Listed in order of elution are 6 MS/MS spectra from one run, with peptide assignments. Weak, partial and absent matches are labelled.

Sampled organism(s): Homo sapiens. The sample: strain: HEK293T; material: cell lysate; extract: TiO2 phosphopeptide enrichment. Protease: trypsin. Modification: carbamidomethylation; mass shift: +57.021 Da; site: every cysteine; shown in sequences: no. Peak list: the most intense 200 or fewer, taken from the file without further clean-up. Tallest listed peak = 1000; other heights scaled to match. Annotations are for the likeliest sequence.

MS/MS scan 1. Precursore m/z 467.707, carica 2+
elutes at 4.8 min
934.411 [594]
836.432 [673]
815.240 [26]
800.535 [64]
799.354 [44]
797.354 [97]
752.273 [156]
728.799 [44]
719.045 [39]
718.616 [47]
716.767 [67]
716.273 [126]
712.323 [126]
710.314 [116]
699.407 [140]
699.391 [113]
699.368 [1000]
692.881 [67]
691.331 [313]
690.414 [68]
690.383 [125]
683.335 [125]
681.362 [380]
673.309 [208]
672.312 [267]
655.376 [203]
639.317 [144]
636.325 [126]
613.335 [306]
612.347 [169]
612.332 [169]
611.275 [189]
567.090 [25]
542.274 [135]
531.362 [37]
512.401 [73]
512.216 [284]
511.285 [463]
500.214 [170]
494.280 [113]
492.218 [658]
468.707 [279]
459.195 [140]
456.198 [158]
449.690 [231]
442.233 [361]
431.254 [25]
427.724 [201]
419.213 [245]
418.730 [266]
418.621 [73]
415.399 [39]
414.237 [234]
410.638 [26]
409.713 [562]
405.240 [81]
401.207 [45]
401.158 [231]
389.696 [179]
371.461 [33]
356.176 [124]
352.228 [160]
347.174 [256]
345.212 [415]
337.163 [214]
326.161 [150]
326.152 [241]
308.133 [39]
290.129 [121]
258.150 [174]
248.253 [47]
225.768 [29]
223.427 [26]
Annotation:
699.368,y7-H3PO4
492.218,b5-H3PO4
934.411,parent
511.285,y5-H3PO4
345.212,y3
512.216,y4
326.152,b3
414.237,y4-H3PO4
612.332,y6-H3PO4
459.195,parent-NH3++
710.314,y6
797.354,y7
308.133,b3-H2O
Peptide: HSTPS[Phospho]PTK
How sure: 98%
Alternatives: none close
Backbone bonds with an ion: 5 of 7
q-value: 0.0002

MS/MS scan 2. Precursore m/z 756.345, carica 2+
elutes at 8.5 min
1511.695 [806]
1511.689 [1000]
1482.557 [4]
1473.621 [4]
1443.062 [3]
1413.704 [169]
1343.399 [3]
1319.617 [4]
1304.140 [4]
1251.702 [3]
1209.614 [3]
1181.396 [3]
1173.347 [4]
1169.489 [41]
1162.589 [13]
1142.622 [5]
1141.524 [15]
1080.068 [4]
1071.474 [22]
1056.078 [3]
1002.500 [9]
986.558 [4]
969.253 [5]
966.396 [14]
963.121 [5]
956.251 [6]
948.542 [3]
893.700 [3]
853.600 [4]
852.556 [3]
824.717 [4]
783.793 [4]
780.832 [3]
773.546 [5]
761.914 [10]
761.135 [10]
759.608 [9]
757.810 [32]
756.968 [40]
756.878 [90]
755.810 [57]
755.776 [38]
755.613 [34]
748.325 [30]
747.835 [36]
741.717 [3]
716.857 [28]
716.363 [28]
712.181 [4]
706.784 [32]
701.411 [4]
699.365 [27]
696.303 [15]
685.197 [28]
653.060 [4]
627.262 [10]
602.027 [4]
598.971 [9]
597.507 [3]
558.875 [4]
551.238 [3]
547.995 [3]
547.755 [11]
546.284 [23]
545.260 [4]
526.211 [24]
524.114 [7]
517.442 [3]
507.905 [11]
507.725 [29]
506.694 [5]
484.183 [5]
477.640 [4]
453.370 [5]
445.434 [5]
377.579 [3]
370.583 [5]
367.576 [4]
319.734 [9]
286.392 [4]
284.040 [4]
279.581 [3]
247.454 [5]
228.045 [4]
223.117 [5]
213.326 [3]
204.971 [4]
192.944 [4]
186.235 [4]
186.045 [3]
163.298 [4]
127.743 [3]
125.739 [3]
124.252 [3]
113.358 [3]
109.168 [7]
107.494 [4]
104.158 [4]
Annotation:
1511.689,parent
1169.489,y11
747.835,parent-NH3++
546.284,y5
966.396,b9
1002.500,y10
Peptide: VRSS[Phospho]PSGNTQSSPK
How sure: 30%
Alternatives: VRSSPS[Phospho]GNTQSSPK, probability 15%; VRSSPSGNT[Phospho]QSSPK, probability 5%

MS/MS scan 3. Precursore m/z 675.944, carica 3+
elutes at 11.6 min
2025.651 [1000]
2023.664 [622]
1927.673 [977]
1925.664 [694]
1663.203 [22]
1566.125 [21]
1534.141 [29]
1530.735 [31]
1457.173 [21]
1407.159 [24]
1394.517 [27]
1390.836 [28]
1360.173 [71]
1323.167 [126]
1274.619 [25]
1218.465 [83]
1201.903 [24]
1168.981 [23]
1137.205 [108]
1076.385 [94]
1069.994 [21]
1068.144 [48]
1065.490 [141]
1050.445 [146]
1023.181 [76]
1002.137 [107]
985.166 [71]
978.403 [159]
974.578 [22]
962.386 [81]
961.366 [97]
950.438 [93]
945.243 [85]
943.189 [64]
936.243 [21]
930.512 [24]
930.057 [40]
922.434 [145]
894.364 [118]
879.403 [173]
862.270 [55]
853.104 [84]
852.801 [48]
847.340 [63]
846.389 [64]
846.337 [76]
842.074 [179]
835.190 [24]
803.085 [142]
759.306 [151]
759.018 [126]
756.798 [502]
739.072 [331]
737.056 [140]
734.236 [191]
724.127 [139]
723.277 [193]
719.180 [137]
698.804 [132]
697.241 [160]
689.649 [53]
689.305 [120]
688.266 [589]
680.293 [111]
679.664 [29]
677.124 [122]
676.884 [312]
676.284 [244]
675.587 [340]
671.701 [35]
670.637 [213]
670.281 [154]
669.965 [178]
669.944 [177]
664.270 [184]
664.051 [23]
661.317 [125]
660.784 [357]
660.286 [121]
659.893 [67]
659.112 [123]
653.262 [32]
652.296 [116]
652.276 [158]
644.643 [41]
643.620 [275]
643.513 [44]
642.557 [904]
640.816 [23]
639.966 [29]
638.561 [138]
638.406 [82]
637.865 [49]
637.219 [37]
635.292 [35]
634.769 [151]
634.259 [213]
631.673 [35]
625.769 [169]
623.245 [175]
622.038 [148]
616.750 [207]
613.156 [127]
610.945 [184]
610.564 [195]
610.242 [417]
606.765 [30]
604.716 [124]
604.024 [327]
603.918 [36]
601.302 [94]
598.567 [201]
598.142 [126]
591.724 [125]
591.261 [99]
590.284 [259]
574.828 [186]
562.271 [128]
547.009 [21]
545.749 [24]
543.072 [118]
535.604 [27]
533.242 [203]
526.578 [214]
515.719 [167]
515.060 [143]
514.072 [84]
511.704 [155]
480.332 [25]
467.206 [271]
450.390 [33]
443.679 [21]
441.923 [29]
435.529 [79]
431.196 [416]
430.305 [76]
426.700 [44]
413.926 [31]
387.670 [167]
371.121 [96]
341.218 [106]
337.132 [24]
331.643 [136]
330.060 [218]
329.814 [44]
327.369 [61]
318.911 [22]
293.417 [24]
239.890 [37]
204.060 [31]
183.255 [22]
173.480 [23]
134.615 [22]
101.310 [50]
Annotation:
688.266,y6
431.196,b8-H2O++
660.784,b13-H2O++
467.206,b9-NH3++
590.284,y6-H3PO4
634.259,b12++
533.242,b10++
669.944,parent-H2O+++
879.403,b8
978.403,y10-H3PO4
670.281,parent-H2O+++ iso1
759.306,y7
922.434,a9
331.643,b6-H2O++
661.317,y7-H3PO4
680.293,b6
961.366,y9
1076.385,y10
950.438,b9
1218.465,y12
846.337,y8
847.340,y8 iso1
Peptide: YRGDTSQAADDSASTTGS[Phospho]R
How sure: 35%
Alternatives: YRGDTSQAADDSASTT[Phospho]GSR, probability 35%; YRGDTSQAADDSAST[Phospho]TGSR, probability 15%; YRGDTSQAADDSAS[Phospho]TTGSR, probability 5%

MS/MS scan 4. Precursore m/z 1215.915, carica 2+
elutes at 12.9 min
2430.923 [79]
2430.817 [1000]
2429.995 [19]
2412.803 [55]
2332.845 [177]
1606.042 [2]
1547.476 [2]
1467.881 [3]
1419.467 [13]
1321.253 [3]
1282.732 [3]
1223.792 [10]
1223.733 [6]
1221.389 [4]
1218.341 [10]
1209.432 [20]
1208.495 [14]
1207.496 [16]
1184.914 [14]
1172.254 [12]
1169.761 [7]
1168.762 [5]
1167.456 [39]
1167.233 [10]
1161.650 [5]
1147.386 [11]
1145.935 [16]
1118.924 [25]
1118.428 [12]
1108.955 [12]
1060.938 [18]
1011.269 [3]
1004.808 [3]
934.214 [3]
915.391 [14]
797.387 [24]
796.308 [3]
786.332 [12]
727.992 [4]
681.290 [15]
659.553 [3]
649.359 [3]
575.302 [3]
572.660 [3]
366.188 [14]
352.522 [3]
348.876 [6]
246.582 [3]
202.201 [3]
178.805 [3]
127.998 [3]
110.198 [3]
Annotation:
2430.817,parent
915.391,b9
786.332,b8
Peptide: RSGPTDDGEEEM[Oxidation]EEDT[Phospho]VTNGS[Phospho]
How sure: 25%
Alternatives: RSGPTDDGEEEM[Oxidation]EEDTVT[Phospho]NGS[Phospho], probability 15%; RSGPTDDGEEEM[Oxidation]EEDT[Phospho]VT[Phospho]NGS, probability 10%

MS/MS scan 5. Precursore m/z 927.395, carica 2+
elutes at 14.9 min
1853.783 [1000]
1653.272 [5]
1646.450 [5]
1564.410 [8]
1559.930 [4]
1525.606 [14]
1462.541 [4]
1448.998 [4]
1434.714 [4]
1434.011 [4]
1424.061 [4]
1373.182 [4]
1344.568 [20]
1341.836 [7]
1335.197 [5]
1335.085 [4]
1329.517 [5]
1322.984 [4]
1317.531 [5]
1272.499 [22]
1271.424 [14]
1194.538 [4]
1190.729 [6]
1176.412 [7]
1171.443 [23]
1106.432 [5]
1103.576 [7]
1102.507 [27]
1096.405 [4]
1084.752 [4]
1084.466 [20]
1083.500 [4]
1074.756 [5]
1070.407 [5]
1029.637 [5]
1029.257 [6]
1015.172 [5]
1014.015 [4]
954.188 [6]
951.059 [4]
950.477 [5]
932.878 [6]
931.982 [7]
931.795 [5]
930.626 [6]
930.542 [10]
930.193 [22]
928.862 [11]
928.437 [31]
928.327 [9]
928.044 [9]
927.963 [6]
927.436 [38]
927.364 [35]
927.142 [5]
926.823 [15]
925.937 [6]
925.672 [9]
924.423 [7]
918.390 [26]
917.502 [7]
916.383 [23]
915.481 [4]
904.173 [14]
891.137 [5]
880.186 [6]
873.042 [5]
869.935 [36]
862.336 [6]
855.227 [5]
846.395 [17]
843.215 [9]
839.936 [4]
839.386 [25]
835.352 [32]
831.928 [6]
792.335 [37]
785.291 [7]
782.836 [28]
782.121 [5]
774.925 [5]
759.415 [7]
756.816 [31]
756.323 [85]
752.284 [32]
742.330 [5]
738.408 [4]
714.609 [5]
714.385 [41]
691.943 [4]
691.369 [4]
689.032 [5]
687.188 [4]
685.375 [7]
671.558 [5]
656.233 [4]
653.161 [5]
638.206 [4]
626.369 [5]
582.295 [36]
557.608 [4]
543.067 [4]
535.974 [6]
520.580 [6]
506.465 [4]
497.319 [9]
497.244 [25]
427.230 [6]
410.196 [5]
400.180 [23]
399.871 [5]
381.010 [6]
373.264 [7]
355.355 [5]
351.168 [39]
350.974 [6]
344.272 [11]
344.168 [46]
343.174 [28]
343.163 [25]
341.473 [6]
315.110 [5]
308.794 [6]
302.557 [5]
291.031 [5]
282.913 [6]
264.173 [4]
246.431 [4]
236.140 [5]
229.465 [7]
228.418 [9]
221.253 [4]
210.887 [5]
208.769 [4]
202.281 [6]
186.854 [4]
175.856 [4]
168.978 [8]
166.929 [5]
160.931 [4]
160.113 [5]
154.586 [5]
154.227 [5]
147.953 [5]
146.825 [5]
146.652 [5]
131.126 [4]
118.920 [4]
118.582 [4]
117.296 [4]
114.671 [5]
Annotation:
1853.783,parent
756.323,y15++
582.295,b7
835.352,y17++
752.284,y6
782.836,y16-H2O++
1102.507,b13
918.390,parent-H2O++
343.163,b4
839.386,b10-H2O
1171.443,y11
1272.499,y12
Peptide: SPSAPAATSSASSSTSSY[Phospho]K
How sure: 45%
Alternatives: SPSAPAATSSASSSTS[Phospho]SYK, probability 10%; SPSAPAATSSASSSTSS[Phospho]YK, probability 10%; SPSAPAATSSASSS[Phospho]TSSYK, probability 10%

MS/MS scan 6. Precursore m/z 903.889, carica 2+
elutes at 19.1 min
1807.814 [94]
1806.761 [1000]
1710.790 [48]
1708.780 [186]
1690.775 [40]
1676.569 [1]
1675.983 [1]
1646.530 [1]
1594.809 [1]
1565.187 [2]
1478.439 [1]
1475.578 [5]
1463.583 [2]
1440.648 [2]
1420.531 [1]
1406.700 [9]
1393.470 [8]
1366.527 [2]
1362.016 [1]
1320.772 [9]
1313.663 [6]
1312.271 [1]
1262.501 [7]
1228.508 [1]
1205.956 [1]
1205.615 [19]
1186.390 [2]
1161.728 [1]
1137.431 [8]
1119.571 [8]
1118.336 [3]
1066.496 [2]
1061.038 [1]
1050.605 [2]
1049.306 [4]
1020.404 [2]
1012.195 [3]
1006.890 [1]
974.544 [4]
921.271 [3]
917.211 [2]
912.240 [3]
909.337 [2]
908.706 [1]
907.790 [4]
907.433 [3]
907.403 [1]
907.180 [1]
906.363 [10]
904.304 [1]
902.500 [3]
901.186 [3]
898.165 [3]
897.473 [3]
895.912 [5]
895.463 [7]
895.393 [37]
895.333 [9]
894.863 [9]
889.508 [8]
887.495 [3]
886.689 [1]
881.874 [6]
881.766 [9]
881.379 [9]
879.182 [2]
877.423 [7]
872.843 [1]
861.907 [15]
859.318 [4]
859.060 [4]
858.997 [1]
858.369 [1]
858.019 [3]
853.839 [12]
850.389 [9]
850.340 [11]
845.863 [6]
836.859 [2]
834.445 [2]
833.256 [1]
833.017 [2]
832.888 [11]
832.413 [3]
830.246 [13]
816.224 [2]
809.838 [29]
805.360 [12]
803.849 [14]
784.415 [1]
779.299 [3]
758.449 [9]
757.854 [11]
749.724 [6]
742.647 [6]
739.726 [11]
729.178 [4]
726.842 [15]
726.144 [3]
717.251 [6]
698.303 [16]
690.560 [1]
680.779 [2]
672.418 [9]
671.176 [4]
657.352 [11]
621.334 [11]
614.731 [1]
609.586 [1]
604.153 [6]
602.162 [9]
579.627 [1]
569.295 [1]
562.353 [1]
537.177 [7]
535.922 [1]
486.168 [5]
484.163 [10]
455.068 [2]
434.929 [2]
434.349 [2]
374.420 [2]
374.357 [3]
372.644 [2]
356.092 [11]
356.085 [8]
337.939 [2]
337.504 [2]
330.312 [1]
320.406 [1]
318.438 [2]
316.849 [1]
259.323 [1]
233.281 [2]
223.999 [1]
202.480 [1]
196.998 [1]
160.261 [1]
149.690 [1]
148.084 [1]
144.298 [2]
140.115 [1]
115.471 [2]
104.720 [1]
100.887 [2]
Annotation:
1806.761,parent
809.838,y15++
1205.615,y12
356.092,b3
758.449,y7
894.863,parent-H2O++
602.162,b5
671.176,b6-H2O
974.544,y9
1049.306,b10
1118.336,b11-H2O
887.495,y8
Peptide: STS[Phospho]MDSGSSESPASLKR
How sure: 20%
Alternatives: STSMDSGSSES[Phospho]PASLKR, probability 15%; S[Phospho]TSMDSGSSESPASLKR, probability 5%; STSMDSGSSESPAS[Phospho]LKR, probability 5%